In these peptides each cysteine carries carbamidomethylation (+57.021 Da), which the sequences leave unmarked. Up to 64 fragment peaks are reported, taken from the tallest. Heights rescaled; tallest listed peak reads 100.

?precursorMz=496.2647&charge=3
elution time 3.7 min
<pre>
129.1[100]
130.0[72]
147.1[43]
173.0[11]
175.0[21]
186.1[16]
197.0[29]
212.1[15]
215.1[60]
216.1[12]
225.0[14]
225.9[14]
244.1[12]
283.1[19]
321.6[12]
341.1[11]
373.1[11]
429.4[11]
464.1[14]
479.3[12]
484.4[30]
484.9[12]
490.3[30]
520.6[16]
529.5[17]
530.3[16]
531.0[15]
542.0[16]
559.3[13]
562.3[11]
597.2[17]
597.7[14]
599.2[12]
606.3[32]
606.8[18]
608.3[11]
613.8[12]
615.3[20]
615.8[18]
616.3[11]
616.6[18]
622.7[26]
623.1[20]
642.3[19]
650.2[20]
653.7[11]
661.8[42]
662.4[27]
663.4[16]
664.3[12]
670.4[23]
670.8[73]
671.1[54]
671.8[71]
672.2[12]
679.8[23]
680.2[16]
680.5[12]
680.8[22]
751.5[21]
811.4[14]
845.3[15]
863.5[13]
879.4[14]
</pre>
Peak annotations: y(1) +K 147.1 | y(4) +PGK 429.4 | y(6) +GR 642.3 | y(9)^2 +GEE 479.3 | y(11)^2 +MR 623.1 | b(7) 845.3 | b(11)^2 606.8 | b(12)^2 +K 670.8 | y(1)-18 129.1 | b(2)-18 225.0 | b(12)-18^2 661.8 | a(2) or y(6)^3 215.1
Ranked matches: {"ELMRGEEGRPGKK": "99%"}
Molecular formula: C61H107N21O20S; Precursor error: +0.1 ppm; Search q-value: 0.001; Protein match: Chromodomain-helicase-DNA-binding protein 4 (CHD4, Q14839); Measured neutral mass: 1485.772 Da

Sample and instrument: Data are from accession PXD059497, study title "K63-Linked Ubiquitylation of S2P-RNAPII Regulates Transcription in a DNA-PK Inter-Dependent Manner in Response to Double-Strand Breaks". The sample originates from Homo sapiens. Recorded for this sample: strain: U2OS; material: cell lysate immunoprecipitate; treatment: neocarzinostatin; time: 2 h; antibody: control IgG; extract: immunoprecipitation, on-bead digestion. The protease used was trypsin. MS2 spectra: HCD, acquired on Orbitrap Fusion Lumos. Expect fragment mass errors of up to 0.5 m/z.